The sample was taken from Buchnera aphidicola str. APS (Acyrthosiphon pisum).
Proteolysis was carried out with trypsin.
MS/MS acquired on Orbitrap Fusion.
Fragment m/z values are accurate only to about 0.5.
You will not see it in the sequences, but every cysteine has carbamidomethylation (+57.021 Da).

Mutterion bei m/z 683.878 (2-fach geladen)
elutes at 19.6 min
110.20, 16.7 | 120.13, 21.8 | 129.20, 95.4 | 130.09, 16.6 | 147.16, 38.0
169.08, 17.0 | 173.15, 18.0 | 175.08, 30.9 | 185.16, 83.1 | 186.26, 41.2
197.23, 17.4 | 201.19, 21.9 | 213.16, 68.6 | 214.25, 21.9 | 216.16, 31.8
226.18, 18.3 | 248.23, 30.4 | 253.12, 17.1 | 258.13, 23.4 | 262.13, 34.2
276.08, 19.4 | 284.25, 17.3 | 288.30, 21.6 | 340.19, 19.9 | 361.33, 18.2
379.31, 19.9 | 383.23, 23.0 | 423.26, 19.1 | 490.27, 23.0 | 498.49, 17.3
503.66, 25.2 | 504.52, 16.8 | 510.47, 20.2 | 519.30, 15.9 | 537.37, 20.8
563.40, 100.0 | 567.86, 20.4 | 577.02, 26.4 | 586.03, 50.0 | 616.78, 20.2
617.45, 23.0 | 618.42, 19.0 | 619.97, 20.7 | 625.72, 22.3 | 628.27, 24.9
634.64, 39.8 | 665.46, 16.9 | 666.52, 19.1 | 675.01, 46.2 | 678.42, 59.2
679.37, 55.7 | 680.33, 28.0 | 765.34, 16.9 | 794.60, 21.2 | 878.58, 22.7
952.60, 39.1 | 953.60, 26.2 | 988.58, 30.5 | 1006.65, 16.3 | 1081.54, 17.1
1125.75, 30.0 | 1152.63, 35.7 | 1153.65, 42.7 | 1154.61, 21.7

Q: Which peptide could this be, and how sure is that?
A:
* KIHDDFIHLTK | 0.99

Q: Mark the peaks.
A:
y1	147.16
y2	248.23
y4	498.49
y8	988.58
y9	1125.75
y9^2	563.40
y10^2	619.97
b3	379.31
b8	1006.65
y1-H2O	129.20
y3 or b3-H2O	361.33
prec-H2O^2	675.01
immonium H	110.20
immonium F	120.13

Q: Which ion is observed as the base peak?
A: m/z 563.40: y9^2, the last 9 residues (HDDFIHLTK), charge 2+.